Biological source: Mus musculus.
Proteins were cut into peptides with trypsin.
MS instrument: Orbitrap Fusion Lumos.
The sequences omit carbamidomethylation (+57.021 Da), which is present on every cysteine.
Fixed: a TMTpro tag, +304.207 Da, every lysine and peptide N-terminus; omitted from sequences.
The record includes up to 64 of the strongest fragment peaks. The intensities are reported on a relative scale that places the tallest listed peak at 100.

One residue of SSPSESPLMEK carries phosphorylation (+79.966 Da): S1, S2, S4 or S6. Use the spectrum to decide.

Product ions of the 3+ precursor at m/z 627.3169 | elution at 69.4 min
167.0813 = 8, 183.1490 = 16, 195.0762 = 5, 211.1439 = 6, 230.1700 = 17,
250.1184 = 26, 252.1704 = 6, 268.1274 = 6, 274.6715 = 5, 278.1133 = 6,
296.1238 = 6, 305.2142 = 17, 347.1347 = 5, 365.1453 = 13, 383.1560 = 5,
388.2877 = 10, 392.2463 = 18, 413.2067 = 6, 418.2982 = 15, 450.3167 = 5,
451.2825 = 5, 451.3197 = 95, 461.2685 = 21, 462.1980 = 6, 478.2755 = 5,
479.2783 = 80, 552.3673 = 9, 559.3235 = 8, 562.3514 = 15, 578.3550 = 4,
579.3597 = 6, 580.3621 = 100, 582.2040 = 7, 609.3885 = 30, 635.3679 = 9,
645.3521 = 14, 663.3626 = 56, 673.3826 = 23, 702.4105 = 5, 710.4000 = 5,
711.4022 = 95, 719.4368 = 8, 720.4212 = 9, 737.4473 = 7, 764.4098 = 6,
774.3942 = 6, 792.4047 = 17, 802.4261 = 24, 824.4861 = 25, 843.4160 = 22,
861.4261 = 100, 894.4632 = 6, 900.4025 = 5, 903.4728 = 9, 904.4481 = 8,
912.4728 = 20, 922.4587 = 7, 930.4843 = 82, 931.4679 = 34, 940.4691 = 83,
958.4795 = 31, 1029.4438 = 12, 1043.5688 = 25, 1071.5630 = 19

Modification site S6, peptide SSPSES(ph)PLMEK. There is a fit between b4 at 663.3626 and b5 at 792.4047 and S6, and none between b4 at 663.3626 and b5 at 792.4047 and S4. The ion evidence from b2 at 479.2783, b4 at 663.3626 and b5 at 792.4047 matches a modified S6 and not a modification on S2. The modification must be on S6, not on S1, to fit b1 at 392.2463, b2 at 479.2783 and b4 at 663.3626.

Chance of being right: 0.99
Assignments:
- b6-H3PO4, 861.43
- y2, 580.36
- y1, 451.32
- y3, 711.40
- precursor++, 940.47
- b2, 479.28
- b4, 663.36
- b7-H3PO4, 958.48
- y4, 824.49
- y5++, 461.27
- b8-H3PO4, 1071.56
- b1, 392.25
- whole tag, 305.21
- b5, 792.40
- internal PL-CO, 183.15
- y2-H2O, 562.35
- b4-H2O, 645.35
- a4, 635.37
- internal PL, 211.14
- b5-H2O, 774.39
- a5, 764.41
- a2, 451.28